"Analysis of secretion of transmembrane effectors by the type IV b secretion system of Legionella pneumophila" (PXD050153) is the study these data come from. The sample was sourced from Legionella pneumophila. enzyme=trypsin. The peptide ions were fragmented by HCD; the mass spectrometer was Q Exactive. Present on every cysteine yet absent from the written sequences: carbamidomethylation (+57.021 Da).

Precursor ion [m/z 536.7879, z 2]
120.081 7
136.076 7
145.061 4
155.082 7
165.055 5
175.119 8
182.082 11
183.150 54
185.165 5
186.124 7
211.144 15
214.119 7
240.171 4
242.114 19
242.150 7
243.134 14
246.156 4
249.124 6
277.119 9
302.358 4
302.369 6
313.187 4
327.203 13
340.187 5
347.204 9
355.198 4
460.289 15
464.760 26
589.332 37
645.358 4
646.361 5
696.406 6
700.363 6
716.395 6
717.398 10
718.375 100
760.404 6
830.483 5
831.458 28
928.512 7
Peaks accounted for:
b_2: 145.061
internal-GP: 155.082
y_1: 175.119
internal-PI-CO: 183.150
internal-PI: 211.144
a_3: 214.119
b_3: 242.114
internal-IE: 243.134
y_2: 246.156
a_4: 327.203
internal-PIE: 340.187
y_3: 347.204
b_4: 355.198
y_4: 460.289
y_8++: 464.760
y_5: 589.332
y_6-H2O: 700.363
y_6: 718.375
y_7: 831.458
y_8: 928.512
Assignment: SGPIEELTAR
Posterior probability: 0.99
PTMs: none | Formula: C45H77N13O17 | Calculated mass: 1071.5560 Da | Explained intensity: 75% | Backbone bonds with an ion: 8 of 9 | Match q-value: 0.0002 | Termini: one end was not made by the enzyme